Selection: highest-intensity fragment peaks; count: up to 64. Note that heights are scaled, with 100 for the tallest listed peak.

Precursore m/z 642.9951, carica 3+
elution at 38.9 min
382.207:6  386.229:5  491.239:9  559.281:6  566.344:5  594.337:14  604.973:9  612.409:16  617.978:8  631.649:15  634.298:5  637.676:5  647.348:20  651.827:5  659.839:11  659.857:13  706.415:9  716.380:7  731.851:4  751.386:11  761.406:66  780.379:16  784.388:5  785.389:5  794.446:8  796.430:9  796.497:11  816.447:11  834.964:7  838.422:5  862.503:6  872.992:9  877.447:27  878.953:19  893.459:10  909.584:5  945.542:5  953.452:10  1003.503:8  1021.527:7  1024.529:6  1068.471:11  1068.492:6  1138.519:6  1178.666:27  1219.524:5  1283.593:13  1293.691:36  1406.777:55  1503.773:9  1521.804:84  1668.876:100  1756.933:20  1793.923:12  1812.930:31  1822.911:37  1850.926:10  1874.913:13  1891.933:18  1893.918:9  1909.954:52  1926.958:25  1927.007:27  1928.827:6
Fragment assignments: {"y5": 594.337, "y7 +SL": 794.446, "y10 +DRI": 1178.666, "y11 +D": 1293.691, "y11(2+)": 647.348, "y12 +I": 1406.777, "y13 +D": 1521.804, "y13(2+)": 761.406, "y14 +F": 1668.876, "y16 +GS": 1812.930, "p": 1926.958}
Proposed peptide: NGSFDIDDRISLGSKFR [0.99]
Modifications: none
Theoretical neutral mass: 1925.9595 Da
Share of listed intensity explained: 44%
Bond coverage: 8 of 16
Measured neutral mass: 1925.963 Da

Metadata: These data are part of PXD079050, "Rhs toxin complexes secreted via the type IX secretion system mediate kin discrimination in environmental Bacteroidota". Biological source: Chryseobacterium nematophagum. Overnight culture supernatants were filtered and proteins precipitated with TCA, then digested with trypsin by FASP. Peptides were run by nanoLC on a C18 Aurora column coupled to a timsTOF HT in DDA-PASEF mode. Sample conditions: material: culture supernatant (secreted proteins); genotype: wild type; time: overnight culture; extract: TCA precipitation. Protein digestion was performed with trypsin. Analysis was carried out on timsTOF HT.